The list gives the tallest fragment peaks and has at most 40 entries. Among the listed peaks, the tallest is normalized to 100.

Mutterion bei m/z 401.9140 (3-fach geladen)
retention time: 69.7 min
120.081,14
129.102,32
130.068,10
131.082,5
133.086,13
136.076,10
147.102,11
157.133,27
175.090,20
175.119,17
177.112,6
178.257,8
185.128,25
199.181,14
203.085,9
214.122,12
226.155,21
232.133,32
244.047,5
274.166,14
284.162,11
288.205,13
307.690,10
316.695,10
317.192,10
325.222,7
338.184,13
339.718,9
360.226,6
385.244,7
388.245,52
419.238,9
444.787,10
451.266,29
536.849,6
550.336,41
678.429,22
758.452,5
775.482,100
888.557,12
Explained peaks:
175.119,y1
338.184,y2
451.266,y3
550.336,y4
678.429,y5
339.718,y5^2
775.482,y6
388.245,y6^2
444.787,y7^2
536.849,y9^2
203.085,b2
758.452,y6-17
175.090,a2
157.133,int AI-28
185.128,int AI
226.155,int PK
325.222,int PKV
136.076,imm. Y
Candidate: MAILPKVIYR
Match confidence: confident
Modified residues: none
Calculated monoisotopic mass: 1202.7209 Da
Precursor mass error: -0.6 ppm
Explained intensity: 61%
Bond coverage: 9 of 9
From protein: LINE-1 retrotransposable element ORF2 protein (O00370)
Location: 815-824

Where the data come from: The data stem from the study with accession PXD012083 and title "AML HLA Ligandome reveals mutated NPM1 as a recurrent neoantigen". The sample was taken from Homo sapiens. Cell lysis, HLA class I capture with W6/32 or HLA-DR capture with L243 on Protein A Sepharose, acetic acid elution, MWCO filtration, C18 StageTip desalting; nanoLC-MS/MS on in-house C18 columns, Orbitrap Elite (patients) or Fusion Lumos (cell lines). Conditions of this sample: clinical group: acute myeloid leukemia; extract: HLA-bound peptides (immunoprecipitation). Proteolytic digestion was not part of the sample preparation. The fragments were produced by HCD.